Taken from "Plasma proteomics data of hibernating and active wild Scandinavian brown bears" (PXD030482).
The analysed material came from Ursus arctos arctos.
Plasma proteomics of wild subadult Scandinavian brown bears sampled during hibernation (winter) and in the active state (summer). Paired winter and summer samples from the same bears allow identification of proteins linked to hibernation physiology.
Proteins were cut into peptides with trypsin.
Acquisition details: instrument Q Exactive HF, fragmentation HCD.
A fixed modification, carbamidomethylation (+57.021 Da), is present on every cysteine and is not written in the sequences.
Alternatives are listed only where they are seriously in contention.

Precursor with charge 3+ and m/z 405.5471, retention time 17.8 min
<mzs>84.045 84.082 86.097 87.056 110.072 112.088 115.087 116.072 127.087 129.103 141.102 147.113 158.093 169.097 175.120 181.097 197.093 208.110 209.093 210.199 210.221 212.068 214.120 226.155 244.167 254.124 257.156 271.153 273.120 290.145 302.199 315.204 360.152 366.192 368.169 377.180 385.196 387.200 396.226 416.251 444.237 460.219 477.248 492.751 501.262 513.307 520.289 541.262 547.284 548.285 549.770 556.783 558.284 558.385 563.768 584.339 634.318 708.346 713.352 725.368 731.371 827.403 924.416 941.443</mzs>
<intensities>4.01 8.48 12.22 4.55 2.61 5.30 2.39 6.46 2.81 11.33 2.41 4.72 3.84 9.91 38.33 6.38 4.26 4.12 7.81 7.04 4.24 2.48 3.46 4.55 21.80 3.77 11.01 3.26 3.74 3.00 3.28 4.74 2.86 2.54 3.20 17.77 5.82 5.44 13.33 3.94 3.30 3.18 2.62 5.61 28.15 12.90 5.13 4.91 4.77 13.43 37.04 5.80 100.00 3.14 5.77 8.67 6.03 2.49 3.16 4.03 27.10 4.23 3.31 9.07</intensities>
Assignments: y1 +R 175.120, y2 +D 290.145, y3 +S 377.180, y5 +GI 547.284, y6 +S 634.318, y7 +P 731.371, y7^2 366.192, y8^2 +R 444.237, y9^2 +N 501.262, y10^2 +N 558.284, b2 +VN 214.120, b7 725.368, y1-NH3 158.093, y2-NH3 273.120, y3-NH3 360.152, y9-NH3^2 492.751, y10-NH3^2 549.770, b2-NH3 197.093, b7-NH3 708.346, internal NR 271.153, internal NNR 385.196, immonium L/I 86.097, immonium N 87.056, immonium R-NH3 112.088
Sequence: VNNRPSGISDR
Match confidence: 0.75
Could also be: none of these (0.25)
Neutral mass: 1213.619 Da